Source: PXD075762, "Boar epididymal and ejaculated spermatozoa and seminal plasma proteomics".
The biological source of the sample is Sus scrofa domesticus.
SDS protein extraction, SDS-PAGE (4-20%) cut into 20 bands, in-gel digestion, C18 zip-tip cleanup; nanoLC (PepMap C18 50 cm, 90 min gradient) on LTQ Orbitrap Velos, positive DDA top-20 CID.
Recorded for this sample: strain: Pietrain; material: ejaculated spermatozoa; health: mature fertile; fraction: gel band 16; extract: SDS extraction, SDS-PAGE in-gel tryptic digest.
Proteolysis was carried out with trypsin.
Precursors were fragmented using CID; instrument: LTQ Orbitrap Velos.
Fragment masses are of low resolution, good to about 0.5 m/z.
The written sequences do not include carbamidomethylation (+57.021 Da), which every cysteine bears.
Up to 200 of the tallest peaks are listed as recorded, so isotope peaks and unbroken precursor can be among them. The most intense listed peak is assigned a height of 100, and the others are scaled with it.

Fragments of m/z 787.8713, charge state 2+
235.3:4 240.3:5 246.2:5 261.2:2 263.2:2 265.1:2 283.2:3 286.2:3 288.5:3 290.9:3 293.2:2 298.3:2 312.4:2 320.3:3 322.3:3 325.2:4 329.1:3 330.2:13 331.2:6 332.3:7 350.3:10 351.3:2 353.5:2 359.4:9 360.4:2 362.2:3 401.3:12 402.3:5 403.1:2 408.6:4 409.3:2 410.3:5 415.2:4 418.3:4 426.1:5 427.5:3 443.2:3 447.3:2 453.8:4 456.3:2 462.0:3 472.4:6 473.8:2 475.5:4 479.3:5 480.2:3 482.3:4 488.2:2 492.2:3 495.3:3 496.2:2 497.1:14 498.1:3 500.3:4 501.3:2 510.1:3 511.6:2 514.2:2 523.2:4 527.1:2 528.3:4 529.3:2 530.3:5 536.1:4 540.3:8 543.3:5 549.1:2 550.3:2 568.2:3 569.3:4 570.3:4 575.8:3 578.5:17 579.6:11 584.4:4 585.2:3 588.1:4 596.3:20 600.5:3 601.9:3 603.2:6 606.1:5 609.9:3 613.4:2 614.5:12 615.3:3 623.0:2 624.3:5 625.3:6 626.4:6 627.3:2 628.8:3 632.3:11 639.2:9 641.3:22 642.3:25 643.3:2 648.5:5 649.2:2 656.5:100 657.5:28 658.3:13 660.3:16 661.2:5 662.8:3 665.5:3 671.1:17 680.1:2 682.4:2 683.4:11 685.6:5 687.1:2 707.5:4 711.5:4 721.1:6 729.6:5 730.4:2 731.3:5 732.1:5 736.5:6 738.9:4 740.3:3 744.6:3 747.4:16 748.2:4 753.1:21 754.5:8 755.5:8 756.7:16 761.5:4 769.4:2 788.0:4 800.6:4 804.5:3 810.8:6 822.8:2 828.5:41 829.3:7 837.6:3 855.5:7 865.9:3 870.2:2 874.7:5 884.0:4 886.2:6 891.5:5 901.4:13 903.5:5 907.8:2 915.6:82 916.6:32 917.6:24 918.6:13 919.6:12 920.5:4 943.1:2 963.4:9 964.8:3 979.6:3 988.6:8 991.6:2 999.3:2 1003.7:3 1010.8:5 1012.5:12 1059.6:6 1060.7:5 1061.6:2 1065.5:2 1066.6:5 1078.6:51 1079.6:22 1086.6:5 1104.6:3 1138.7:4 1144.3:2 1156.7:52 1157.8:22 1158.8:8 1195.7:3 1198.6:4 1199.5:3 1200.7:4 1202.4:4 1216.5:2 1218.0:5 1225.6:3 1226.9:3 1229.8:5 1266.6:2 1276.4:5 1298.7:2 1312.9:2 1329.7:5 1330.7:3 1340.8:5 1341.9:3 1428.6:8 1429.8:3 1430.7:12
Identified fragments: 246.2 [y2 +VK]; 359.4 [y3 +L]; 472.4 [y4 +L]; 656.5 [y6 +PS]; 828.5 [y8 +GD]; 915.6 [y9 +S]; 1078.6 [y10 +Y]; 1225.6 [y11 +M[Oxidation]]; 671.1 [y12 2+ +D]; 350.3 [b3 +SFD]; 497.1 [b4 +M[Oxidation]]; 660.3 [b5 +Y]; 747.4 [b6 +S]; 1216.5 [b11]; 1329.7 [b12 +L]; 1428.6 [b13 +V]; 754.5 [y7-NH3]; 332.3 [b3-H2O]; 479.3 [b4-H2O]; 642.3 [b5-H2O]; 901.4 [b8-H2O]; 322.3 [a3]; 632.3 [a5]; 351.3 [b3 isotope]; 360.4 [y3 isotope]; 498.1 [b4 isotope]; 643.3 [b5-H2O isotope]; 657.5 [y6 isotope]; 661.2 [b5 isotope]; 748.2 [b6 isotope]; 829.3 [y8 isotope]; 916.6 [y9 isotope]; 1079.6 [y10 isotope]; 1330.7 [b12 isotope]
First choice: SFDM[Oxidation]YSGDPSLLVK, probability 99%
Theoretical neutral mass: 1573.7334 Da
Error: -3.4 ppm
Share of listed intensity explained: 40%
Backbone bonds with an ion: 10 of 13
Order not fixed by the main ion series: S1-F2, G7-D8, P9-S10